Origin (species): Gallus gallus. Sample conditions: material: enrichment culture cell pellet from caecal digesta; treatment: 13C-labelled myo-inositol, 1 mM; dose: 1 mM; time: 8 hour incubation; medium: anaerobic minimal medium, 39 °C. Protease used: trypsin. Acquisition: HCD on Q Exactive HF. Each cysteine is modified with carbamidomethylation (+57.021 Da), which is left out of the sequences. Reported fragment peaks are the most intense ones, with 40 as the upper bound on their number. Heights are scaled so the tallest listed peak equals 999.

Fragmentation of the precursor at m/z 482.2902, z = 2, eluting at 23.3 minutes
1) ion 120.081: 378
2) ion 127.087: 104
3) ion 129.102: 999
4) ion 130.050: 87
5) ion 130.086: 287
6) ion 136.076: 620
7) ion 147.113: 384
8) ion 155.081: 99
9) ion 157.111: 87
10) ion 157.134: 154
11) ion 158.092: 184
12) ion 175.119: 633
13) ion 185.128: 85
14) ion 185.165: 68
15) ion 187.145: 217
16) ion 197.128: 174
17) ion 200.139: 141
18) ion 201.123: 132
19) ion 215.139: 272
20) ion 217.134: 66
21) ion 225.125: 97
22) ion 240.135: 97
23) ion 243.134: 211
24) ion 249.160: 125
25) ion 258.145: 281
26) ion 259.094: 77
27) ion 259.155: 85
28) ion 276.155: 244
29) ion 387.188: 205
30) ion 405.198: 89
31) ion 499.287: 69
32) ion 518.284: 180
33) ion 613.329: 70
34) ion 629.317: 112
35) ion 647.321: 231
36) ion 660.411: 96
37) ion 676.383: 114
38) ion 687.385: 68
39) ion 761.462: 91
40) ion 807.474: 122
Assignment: RFALSTLR (high)
Chemical formula: C43H74N14O11
Calculated mass: 962.5661 Da
Precursor error: -0.3 ppm
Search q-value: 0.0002
Measured neutral mass: 962.566 Da
Order not shown by the fragments: A3-T6
Peak identities: 175.119 y1, 120.081 immonium F, 158.092 y1-NH3, 807.474 y7, 676.383 b6, 660.411 y6